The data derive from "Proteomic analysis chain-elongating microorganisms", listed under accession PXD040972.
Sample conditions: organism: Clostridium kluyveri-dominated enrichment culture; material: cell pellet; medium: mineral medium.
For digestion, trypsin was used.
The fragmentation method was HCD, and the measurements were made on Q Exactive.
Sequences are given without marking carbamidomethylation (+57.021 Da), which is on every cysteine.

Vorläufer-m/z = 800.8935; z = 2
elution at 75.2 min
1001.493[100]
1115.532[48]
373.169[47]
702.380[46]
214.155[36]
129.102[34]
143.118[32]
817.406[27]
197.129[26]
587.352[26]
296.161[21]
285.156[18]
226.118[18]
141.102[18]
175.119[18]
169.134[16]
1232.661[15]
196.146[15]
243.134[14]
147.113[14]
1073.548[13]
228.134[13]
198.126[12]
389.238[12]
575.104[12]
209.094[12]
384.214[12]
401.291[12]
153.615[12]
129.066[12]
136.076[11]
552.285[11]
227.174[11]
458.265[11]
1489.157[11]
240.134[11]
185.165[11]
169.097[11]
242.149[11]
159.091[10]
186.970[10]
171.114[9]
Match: SDLGINPSN(deam)DGEIIR
Probability correct: 99%
Modifications: deamidation on N9; Formula: C66H109N19O27; Calculated monoisotopic mass: 1599.7740 Da; Precursor error: -1.0 ppm; Backbone bonds with an ion: 8 of 14; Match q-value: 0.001
Fragment annotation: y1 175.119; int. GIN 285.156; b4 373.169; y3 401.291; y5 587.352; y6 702.380; y7 817.406; y9 1001.493; y10 1115.532